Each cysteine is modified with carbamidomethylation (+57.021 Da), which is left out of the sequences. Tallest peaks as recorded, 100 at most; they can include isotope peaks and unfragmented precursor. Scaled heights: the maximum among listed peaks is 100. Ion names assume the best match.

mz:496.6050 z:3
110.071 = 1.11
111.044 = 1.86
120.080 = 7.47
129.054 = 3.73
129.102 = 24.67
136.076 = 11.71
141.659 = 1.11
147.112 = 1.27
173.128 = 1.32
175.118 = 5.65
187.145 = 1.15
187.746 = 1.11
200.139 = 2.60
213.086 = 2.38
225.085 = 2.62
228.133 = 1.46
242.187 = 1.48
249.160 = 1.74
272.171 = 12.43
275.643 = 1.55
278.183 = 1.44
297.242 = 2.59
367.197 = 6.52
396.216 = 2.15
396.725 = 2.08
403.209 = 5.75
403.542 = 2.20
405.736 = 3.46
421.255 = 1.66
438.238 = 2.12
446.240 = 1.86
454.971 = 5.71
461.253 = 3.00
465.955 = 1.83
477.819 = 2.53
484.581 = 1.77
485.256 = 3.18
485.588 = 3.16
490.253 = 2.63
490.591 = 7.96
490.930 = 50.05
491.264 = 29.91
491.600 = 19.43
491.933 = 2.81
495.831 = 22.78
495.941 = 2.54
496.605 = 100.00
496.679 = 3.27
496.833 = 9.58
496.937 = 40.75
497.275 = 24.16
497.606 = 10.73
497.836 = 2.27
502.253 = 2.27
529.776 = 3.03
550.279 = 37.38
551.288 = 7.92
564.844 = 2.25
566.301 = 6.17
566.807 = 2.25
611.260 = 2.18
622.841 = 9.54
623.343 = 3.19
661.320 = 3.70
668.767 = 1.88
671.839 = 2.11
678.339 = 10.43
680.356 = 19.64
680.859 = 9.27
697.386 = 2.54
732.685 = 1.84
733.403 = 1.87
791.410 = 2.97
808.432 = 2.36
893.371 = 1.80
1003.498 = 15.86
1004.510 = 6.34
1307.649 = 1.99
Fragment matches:
175.118,y1 +R
272.171,y2 +P
403.209,y3 +M
550.279,y4 +F
275.643,y4^2
678.339,y5 +Q
396.216,y6^2 +L
1003.498,y8 +PD
502.253,y8^2
566.301,y9^2 +K
622.841,y10^2 +I
680.356,y11^2 +D
697.386,b6
405.736,b7^2 +L
671.839,y11-17^2
461.253,b8-17^2
490.930,parent-17^3
496.605,parent^3
213.086,internal PD
242.187,internal IK
120.080,F immonium
491.264,parent-17^3 isotope
491.600,parent-17^3 2nd isotope
491.933,parent-17^3 3rd isotope
496.937,parent^3 isotope
497.275,parent^3 2nd isotope
497.606,parent^3 3rd isotope
551.288,y4 isotope
566.807,y9^2 isotope
623.343,y10^2 isotope
680.859,y11^2 isotope
1004.510,y8 isotope
Ranking:
1. KDIKPDLQFMPR	high
Chemical formula: C67H110N18O18S; Monoisotopic mass: 1486.7966 Da; Share of listed intensity explained: 73%; Species: Homo sapiens; Observed mass: 1486.793 Da; Stretches of unproven order: P5-D6

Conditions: The sample was prepared from Homo sapiens. The proteins underwent trypsin digestion. MS/MS fragmentation: HCD.